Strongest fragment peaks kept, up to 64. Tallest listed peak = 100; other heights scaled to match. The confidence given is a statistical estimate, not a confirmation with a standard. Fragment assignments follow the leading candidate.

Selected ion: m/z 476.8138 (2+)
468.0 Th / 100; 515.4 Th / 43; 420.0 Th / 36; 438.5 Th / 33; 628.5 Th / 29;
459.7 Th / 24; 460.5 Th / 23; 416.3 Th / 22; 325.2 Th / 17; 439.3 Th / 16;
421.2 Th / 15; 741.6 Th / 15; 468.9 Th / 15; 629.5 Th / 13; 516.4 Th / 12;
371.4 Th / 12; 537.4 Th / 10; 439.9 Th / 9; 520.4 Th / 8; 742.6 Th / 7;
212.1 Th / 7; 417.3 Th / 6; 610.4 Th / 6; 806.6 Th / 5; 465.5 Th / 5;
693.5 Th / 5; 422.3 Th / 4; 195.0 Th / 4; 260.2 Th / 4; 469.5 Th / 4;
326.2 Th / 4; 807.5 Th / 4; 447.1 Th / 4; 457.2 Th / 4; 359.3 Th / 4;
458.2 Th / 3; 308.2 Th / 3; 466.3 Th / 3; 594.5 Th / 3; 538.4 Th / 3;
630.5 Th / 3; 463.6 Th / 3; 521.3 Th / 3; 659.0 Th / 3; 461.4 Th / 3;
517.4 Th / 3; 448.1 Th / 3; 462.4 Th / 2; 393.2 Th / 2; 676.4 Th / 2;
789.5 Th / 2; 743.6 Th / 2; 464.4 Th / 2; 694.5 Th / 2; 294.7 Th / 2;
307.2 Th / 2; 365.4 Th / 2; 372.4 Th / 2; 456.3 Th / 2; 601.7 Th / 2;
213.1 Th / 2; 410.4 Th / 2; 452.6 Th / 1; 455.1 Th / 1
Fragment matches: {"y2": 260.2, "y3": 359.3, "y4": 416.3, "y5": 515.4, "y6": 628.5, "y7": 741.6, "y7^2": 371.4, "y8^2": 420.0, "b2": 212.1, "b3": 325.2, "b4": 438.5, "b5": 537.4, "b6": 594.5, "b7": 693.5, "b8": 806.6, "y6-H2O": 610.4, "b2-NH3": 195.0, "b3-NH3": 308.2, "b5-NH3": 520.4, "precursor-H2O^2": 468.0, "y4 isotope": 417.3, "y5 isotope": 516.4, "b5-NH3 isotope": 521.3, "b5 isotope": 538.4, "y6 isotope": 629.5, "b7 isotope": 694.5, "y7 isotope": 742.6}
Best match: NPLLVGVLK
Estimated probability: 99%
Error: +1.4 ppm; Intensity explained: 70%; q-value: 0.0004; Organism: Streptococcus agalactiae; Precursor neutral mass: 951.613 Da; Residues the ladder does not order: none

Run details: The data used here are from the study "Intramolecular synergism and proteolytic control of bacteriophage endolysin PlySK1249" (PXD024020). Organisms in this study: Streptococcus agalactiae FSL S3-026 and Streptococcus dysgalactiae subsp. equisimilis SK1249. Digestion: trypsin. Expect fragment mass errors of up to 0.5 m/z.